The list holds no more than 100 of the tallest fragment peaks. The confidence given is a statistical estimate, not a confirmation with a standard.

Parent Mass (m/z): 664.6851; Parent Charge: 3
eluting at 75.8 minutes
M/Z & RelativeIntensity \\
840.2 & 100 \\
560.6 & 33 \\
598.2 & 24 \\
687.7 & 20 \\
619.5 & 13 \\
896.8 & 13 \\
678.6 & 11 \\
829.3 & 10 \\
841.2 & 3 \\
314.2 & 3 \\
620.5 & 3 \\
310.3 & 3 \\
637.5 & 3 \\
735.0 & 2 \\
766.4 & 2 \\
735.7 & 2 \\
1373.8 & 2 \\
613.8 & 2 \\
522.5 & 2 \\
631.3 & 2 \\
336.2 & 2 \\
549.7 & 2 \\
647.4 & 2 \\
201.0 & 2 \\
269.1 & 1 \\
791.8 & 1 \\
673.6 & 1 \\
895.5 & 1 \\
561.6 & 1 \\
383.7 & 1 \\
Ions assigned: 619.5 -> y5, 310.3 -> y5^2, 766.4 -> y6, 895.5 -> y7, 735.0 -> y12^2, 840.2 -> y14^2, 896.8 -> y15^2, 314.2 -> b3, 637.5 -> b6, 1373.8 -> b12, 687.7 -> b12^2, 678.6 -> y11^2 or b12-H2O^2, 620.5 -> y5 M+1
Potential peptides:
  SLLPILPPEDEFPYAIR and a sodium ion in place of a proton (+21.982 Da), position not fixed by the fragments - highly likely
Neutral mass: 1991.033 Da

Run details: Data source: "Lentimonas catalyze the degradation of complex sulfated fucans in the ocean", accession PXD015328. Proteolysis: trypsin. Instrument: LTQ Orbitrap, CID. Fragment masses are of low resolution, good to about 0.5 m/z.